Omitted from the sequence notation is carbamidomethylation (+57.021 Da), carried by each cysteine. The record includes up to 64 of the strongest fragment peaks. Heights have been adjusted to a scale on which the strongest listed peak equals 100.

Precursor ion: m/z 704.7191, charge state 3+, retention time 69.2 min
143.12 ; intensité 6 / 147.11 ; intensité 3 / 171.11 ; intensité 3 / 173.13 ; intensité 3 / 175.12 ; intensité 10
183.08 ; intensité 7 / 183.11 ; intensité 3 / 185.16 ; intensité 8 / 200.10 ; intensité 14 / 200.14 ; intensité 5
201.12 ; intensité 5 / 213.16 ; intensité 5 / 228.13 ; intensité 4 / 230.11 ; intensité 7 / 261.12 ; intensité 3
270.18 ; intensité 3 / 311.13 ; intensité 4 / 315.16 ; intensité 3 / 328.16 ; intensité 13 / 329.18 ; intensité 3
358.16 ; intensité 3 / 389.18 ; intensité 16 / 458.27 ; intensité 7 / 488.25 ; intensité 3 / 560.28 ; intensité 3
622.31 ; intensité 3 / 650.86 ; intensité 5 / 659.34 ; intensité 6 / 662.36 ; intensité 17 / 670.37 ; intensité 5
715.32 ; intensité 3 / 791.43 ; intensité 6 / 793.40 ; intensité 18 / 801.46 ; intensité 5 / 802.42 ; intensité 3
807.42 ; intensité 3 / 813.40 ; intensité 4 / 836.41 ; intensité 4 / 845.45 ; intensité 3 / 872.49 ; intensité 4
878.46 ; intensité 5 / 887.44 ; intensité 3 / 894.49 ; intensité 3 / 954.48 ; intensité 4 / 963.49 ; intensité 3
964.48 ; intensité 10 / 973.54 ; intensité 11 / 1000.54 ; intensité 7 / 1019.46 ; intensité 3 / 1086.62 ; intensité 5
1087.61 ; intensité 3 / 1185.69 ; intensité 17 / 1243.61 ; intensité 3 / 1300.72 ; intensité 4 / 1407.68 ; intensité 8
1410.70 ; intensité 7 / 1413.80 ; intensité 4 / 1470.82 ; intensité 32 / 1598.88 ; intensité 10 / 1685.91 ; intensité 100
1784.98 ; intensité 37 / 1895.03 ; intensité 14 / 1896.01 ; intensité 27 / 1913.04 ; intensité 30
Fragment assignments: GL-CO internal at 143.12; GL internal at 171.11; y1 at 175.12; b2-NH3 at 183.08; VL-CO internal at 185.16; b2 at 200.10; QV-CO internal at 200.14; VL internal at 213.16; QV internal at 228.13; b3-NH3 at 311.13; QVS internal at 315.16; b3 at 328.16; y5 at 560.28; y12^2+ at 650.86; y6 at 659.34; y15-NH3^2+ at 791.43; y7 at 801.46; y8 at 872.49; y9 at 973.54; y10 at 1086.62; y11 at 1185.69; y12 at 1300.72; y13 at 1413.80; y14 at 1470.82; y15 at 1598.88; y16 at 1685.91; y17 at 1784.98; y18-H2O at 1895.03; y18-NH3 at 1896.01; y18 at 1913.04
Best hit: AQQVSQGLDVLTAK[Methyl]VENAAR
Confidence in the match: strong
Mods: methylation on K14 | Formula: C89H154N28O31 | Monoisotopic mass: 2111.1335 Da | Intensity explained: 69% | Cleavages seen: 15 of 19 | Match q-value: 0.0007 | Protein: Vinculin (VCL, P18206) | Measured neutral mass: 2111.135 Da

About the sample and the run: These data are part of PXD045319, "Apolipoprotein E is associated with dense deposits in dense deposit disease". The analysed material came from Homo sapiens. Sample details: material: laser-microdissected glomeruli (FFPE kidney biopsy); clinical group: dense deposit disease. Enzymatic digestion was performed using trypsin.